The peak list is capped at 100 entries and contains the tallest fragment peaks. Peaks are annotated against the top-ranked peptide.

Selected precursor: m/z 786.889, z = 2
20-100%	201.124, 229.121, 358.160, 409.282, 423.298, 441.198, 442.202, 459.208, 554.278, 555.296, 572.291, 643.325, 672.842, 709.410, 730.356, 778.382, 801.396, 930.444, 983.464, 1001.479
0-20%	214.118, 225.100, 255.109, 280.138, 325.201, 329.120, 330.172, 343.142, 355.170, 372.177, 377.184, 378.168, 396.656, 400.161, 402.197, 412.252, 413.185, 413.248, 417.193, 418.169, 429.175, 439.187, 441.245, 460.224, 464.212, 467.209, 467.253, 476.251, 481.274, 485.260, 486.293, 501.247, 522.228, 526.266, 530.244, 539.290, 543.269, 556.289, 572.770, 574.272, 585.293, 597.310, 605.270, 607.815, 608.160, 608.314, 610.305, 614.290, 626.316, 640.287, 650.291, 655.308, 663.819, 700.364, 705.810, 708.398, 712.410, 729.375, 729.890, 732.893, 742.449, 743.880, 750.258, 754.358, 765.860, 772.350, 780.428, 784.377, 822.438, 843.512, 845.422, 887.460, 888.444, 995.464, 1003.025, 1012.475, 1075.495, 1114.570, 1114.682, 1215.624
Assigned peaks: 201.124 -> a(2), 229.121 -> b(2), 330.172 -> a(3), 358.160 -> b(3), 400.161 -> int(FDH), 441.198 -> b(4)-H2O, 459.208 -> b(4), 501.247 -> y(9)²⁺, 526.266 -> y(4), 554.278 -> b(5)-H2O, 572.291 -> b(5), 608.314 -> y(11)²⁺, 643.325 -> b(6), 650.291 -> b(12)²⁺, 663.819 -> y(12)-H2O²⁺, 672.842 -> y(12)²⁺, 729.375 -> y(13)²⁺, 730.356 -> y(6), 754.358 -> b(7)-H2O, 778.382 -> prec-NH3²⁺, 784.377 -> y(7)-NH3, 801.396 -> y(7), 930.444 -> y(8), 983.464 -> y(9)-H2O, 1001.479 -> y(9), 1114.570 -> y(10), 1215.624 -> y(11)
What it could be:
1. DIETIAEAGFDHVR, probability 99%
Modifications: none
Formula: C68H105N19O24
Calculated mass: 1571.7580 Da
Matched intensity: 47%
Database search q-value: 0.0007
Protein match: Endoglucanase C (celC, A3DJ77)
Order taken from the database: G9-F10, D11-H12, V13-R14

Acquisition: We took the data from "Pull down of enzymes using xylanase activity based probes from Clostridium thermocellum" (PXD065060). The sample originates from Acetivibrio thermocellus DSM 2360. Experimental condition: strain: DSM 2360; material: secretome; medium: MTC medium with cellobiose. Enzymatic digestion was performed using trypsin. Instrument used: timsTOF HT.